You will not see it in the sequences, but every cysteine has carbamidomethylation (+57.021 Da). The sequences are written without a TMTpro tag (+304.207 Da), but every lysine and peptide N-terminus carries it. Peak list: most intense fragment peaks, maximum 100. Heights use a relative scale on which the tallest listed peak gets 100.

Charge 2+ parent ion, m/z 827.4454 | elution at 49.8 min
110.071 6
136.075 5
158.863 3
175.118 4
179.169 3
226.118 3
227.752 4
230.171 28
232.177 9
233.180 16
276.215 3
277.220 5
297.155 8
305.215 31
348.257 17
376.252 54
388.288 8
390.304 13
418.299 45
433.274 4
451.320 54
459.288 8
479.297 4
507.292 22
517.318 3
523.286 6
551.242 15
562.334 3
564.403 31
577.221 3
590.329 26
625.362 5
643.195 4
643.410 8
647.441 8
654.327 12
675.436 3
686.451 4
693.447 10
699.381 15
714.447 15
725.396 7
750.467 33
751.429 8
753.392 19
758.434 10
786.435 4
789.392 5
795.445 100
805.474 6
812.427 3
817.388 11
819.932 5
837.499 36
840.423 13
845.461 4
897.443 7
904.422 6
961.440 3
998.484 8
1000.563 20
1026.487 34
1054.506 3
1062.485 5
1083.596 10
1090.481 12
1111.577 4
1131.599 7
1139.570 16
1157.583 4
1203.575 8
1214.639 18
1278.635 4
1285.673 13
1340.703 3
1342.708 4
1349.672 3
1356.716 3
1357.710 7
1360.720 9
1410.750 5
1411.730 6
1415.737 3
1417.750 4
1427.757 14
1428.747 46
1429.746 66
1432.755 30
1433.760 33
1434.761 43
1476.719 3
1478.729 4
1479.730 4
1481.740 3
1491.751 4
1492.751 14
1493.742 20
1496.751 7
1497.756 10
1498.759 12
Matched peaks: 451.320 y1, 564.403 y2, 693.447 y3, 750.467 y4, 837.499 y5, 1000.563 y6, 1131.599 y7, 1278.635 y8, 376.252 b1, 523.286 b2, 654.327 b3, 817.388 b4, 904.422 b5, 961.440 b6, 1090.481 b7, 1203.575 b8, 675.436 y3-H2O, 1214.639 y8-CH4SO, 459.288 b2-CH4SO, 590.329 b3-CH4SO, 753.392 b4-CH4SO, 840.423 b5-CH4SO, 897.443 b6-CH4SO, 1026.487 b7-CH4SO, 1139.570 b8-CH4SO, 348.257 a1, 789.392 a4, 1062.485 a7, 795.445 precursor-CH4SO²⁺, 136.075 Imm-Y, 305.215 intact tag
Best candidate: AM[+15.9949]MYSGELK (80%) / AMM[+15.9949]YSGELK (20%)
The site of the modification is ambiguous.
Source protein: Inosine-5'-monophosphate dehydrogenase 2 (IMPDH2, P12268) | Observed mass: 1652.876 Da

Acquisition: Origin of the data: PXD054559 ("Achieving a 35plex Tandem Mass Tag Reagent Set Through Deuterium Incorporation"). Material from Homo sapiens was analysed. Conditions of this sample: material: cells. Digest: trypsin. Fragmentation by HCD.